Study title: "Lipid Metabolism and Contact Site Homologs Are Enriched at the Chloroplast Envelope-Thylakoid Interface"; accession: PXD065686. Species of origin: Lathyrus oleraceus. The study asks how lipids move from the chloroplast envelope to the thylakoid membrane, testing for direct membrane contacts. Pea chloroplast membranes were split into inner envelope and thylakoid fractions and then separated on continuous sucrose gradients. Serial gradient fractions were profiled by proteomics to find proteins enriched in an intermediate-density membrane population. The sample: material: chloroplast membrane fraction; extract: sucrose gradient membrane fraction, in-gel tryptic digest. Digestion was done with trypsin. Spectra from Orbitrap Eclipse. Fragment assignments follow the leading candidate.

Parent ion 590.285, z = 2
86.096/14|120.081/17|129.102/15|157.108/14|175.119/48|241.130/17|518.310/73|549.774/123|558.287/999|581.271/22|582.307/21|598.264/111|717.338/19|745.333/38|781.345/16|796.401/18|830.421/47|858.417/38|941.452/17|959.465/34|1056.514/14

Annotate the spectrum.
p-CH4SO++ 558.287 | b4 598.264 | y4-CH4SO 518.310 | y1 175.119 | a6 830.421 | b5 745.333 | b6 858.417 | y7-CH4SO 959.465 | y4 582.307 | a5 717.338 | y6-CH4SO 796.401 | immonium F 120.081 | b7-CH4SO 941.452 | y1-H2O 157.108 | immonium L/I 86.096

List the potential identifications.
#1 RYYDFIM(ox)R - 0.99

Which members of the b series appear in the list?
b4, b5 and b6.